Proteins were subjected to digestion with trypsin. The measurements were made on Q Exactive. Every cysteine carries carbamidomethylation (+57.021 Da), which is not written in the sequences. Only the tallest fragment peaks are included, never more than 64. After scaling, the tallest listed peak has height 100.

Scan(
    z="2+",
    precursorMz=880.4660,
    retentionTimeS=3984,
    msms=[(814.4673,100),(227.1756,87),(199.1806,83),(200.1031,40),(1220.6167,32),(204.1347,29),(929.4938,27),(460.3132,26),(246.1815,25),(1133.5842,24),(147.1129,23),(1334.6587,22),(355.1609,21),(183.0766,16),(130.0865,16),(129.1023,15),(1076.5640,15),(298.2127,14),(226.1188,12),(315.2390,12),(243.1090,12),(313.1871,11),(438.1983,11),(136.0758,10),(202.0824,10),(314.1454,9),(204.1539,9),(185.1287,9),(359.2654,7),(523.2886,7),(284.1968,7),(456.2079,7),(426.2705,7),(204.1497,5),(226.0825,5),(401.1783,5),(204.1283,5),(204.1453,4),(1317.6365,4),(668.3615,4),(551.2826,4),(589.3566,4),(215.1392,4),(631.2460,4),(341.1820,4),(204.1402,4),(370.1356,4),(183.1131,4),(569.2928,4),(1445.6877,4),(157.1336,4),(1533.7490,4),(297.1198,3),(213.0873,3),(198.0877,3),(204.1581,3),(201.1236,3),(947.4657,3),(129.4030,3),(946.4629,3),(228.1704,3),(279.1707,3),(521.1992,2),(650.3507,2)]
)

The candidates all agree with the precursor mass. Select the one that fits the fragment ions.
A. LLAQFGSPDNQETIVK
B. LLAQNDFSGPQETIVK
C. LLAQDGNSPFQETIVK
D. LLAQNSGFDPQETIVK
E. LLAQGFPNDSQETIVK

Answer: D, LLAQNSGFDPQETIVK.

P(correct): 0.99
Peak identities: y7 at 814.4673, b2 at 227.1756, a2 at 199.1806, int(AQ) at 200.1031, y11 at 1220.6167, y8 at 929.4938, y4 at 460.3132, y2 at 246.1815, y10 at 1133.5842, y1 at 147.1129, y12 at 1334.6587, int(PQE) at 355.1609, y1-NH3 at 130.0865, y1-H2O at 129.1023, y9 at 1076.5640, b3 at 298.2127, int(PQ) at 226.1188, int(QN) at 243.1090, int(LAQ) at 313.1871, int(NS) at 202.0824, int(AQN) at 314.1454, int(LA) at 185.1287, y3 at 359.2654, b5-NH3 at 523.2886, int(PQET) at 456.2079, b4 at 426.2705, int(AQNS) at 401.1783, y12-NH3 at 1317.6365, int(PQETIV) at 668.3615, y5 at 589.3566, int(TI) at 215.1392, int(PQETI) at 569.2928, y13-NH3 at 1445.6877, int(LA-CO) at 157.1336, y14 at 1533.7490, int(DP) at 213.0873, b9 M+1 at 947.4657, b9 at 946.4629, y2-H2O at 228.1704